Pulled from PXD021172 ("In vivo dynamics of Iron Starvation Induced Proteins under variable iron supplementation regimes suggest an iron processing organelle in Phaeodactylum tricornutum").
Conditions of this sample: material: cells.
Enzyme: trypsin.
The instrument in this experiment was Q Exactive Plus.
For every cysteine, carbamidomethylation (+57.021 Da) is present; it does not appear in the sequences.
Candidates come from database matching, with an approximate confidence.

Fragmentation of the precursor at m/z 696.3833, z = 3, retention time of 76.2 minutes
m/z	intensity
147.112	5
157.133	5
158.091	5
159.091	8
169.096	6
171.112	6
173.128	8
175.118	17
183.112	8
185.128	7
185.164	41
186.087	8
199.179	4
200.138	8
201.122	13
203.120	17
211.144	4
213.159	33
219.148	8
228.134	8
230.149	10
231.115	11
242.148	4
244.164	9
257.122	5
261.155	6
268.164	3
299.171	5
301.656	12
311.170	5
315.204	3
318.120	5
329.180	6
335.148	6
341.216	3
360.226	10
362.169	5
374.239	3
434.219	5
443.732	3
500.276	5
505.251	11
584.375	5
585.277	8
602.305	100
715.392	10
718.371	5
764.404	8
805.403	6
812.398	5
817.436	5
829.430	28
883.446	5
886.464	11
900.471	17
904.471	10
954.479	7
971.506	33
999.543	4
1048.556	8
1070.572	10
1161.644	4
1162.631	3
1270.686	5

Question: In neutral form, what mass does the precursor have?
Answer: The calculation (m/z − 1.00728) × 3 returns 2086.128 Da.

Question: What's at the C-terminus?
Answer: Arginine, symbol R.

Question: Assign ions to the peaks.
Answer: y1-NH3+ (158.091), internal-PA (169.096), internal-VA (171.112), internal-SL-CO (173.128), y1+ (175.118), internal-SL-H2O (183.112), a2+ (185.164), internal-AN (186.087), internal-NL-CO (200.138), internal-SL (201.122), internal-LP (211.144), b2+ (213.159), internal-NL (228.134), internal-VAA (242.148), internal-AAN (257.122), internal-PAV (268.164), internal-ANL (299.171), y5++ (301.656), y2-NH3+ (318.120), y2+ (335.148), b3+ (360.226), internal-FVD (362.169), y3+ (434.219), y4+ (505.251), y5-NH3+ (585.277), y5+ (602.305), y6+ (715.392), b7+ (718.371), y7-NH3+ (812.398), b8+ (817.436), y7+ (829.430), y8-NH3+ (883.446), b9-H2O+ (886.464), y8+ (900.471), b9+ (904.471), y9-NH3+ (954.479), y9+ (971.506), b10-H2O+ (999.543), y10+ (1070.572), y12+ (1270.686)

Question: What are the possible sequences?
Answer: LVFVDSGVSLVAANLPAVCR
How sure: almost certain, 99%

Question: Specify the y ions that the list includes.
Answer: y1, y2, y3, y4, y5, y6, y7, y8, y9, y10 and y12.